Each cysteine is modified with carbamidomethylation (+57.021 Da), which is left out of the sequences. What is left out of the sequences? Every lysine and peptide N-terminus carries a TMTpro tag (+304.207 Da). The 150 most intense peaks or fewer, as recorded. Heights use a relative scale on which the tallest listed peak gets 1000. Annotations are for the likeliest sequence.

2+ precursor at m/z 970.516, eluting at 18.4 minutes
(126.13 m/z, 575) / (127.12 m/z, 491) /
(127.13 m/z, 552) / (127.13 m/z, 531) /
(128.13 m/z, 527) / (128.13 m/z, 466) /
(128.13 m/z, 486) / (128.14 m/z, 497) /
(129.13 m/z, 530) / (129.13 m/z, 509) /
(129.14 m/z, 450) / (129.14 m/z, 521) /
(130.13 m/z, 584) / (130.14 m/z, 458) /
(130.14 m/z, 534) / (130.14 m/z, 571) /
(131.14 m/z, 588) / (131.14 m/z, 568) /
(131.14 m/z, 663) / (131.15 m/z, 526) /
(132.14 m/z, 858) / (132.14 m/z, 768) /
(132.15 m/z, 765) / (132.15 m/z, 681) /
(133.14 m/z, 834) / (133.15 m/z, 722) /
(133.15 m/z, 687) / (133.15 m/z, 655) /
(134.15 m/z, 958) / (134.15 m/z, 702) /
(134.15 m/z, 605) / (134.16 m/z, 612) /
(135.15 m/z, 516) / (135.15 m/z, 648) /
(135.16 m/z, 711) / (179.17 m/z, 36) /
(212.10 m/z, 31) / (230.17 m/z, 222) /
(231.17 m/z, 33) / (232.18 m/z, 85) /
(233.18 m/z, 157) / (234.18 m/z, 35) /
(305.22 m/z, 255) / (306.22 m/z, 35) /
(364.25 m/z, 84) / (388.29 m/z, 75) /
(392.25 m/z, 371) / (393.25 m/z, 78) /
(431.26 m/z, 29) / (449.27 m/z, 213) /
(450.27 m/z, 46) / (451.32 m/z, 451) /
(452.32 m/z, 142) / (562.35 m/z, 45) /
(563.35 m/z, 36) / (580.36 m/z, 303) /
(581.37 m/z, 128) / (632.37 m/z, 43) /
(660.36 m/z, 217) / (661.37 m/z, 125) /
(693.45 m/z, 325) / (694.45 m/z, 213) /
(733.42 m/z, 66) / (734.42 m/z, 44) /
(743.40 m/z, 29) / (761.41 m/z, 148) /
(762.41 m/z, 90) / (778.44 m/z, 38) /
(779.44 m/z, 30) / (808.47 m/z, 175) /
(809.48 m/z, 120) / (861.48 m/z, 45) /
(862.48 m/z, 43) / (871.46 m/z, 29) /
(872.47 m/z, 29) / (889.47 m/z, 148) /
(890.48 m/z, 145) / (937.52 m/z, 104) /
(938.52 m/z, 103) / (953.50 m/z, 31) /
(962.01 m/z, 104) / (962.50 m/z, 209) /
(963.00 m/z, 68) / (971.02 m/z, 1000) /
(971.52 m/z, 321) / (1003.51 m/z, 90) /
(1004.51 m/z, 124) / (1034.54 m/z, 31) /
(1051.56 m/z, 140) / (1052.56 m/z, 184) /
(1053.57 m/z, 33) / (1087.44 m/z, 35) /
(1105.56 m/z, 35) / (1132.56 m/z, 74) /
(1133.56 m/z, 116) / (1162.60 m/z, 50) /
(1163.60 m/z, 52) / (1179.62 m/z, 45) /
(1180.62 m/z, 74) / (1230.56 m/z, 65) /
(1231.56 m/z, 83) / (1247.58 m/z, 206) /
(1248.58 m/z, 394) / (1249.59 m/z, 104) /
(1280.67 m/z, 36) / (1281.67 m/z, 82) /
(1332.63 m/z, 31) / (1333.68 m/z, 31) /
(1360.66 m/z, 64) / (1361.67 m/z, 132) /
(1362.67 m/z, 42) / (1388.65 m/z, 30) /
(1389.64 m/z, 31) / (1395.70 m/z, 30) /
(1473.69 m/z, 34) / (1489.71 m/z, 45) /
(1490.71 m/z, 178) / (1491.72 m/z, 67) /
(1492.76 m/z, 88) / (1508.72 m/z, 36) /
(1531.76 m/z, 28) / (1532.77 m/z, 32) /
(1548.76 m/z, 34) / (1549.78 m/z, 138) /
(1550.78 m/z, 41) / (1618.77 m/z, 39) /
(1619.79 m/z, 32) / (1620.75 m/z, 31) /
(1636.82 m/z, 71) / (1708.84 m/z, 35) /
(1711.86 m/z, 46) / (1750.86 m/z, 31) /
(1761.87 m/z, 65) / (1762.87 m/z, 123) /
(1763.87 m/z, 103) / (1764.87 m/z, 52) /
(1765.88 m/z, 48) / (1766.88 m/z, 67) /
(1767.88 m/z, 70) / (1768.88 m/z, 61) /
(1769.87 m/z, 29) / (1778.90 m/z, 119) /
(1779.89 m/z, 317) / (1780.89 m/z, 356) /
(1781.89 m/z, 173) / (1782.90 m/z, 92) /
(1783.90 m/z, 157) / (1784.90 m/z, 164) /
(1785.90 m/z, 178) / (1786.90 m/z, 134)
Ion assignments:
  451.32 y1
  580.36 y2
  693.45 y3
  808.47 y4
  937.52 y5
  1051.56 y6
  1179.62 y7
  1280.67 y8
  392.25 b1
  449.27 b2
  660.36 b4
  761.41 b5
  889.47 b6
  1003.51 b7
  1132.56 b8
  1247.58 b9
  1360.66 b10
  1489.71 b11
  562.35 y2-18
  1034.54 y6-17
  1162.60 y7-17
  1531.76 y11-17
  431.26 b2-18
  743.40 b5-18
  871.46 b6-18
  1230.56 b9-17
  364.25 a1
  632.37 a4
  733.42 a5
  861.48 a6
  962.01 p-17^2
  212.10 int. PN
  305.22 intact tag
  126.13 reporter ion
  127.12 reporter ion
  127.13 reporter ion
  127.13 reporter ion
  128.13 reporter ion
  128.13 reporter ion
  128.13 reporter ion
  128.14 reporter ion
  129.13 reporter ion
  129.13 reporter ion
  129.14 reporter ion
  129.14 reporter ion
  130.13 reporter ion
  130.14 reporter ion
  130.14 reporter ion
  130.14 reporter ion
  131.14 reporter ion
  131.14 reporter ion
  131.14 reporter ion
  131.15 reporter ion
  132.14 reporter ion
  132.14 reporter ion
  132.15 reporter ion
  132.15 reporter ion
  133.14 reporter ion
  133.15 reporter ion
  133.15 reporter ion
  133.15 reporter ion
  134.15 reporter ion
  134.15 reporter ion
  134.15 reporter ion
  134.16 reporter ion
  135.15 reporter ion
  135.15 reporter ion
  135.16 reporter ion
  306.22 intact tag M+1
  393.25 b1 M+1
  450.27 b2 M+1
  452.32 y1 M+1
  581.37 y2 M+1
  661.37 b4 M+1
  694.45 y3 M+1
  734.42 a5 M+1
  762.41 b5 M+1
  809.48 y4 M+1
  862.48 a6 M+1
  872.47 b6-18 M+1
  890.48 b6 M+1
  938.52 y5 M+1
  962.50 p-17^2 M+1
  963.00 p-17^2 M+2
  1052.56 y6 M+1
  1053.57 y6 M+2
  1163.60 y7-17 M+1
  1231.56 b9-17 M+1
  1532.77 y11-17 M+1
Sequences that fit:
* SGPNTQNEDIEK	near certain
Modifications: only the fixed ones; Elemental formula: C69[13C]14H136N18[15N]4O30; Bonds covered: 10 of 11; Source protein: Ribosome biogenesis protein BMS1 homolog (BMS1, Q14692); Organism: Homo sapiens; Measured neutral mass: 1939.017 Da; Order taken from the database: P3-N4

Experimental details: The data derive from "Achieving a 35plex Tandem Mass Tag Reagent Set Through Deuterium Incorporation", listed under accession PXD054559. Taxon: Homo sapiens. Experimental condition: material: cells. The proteins underwent trypsin digestion. Fragmented using HCD.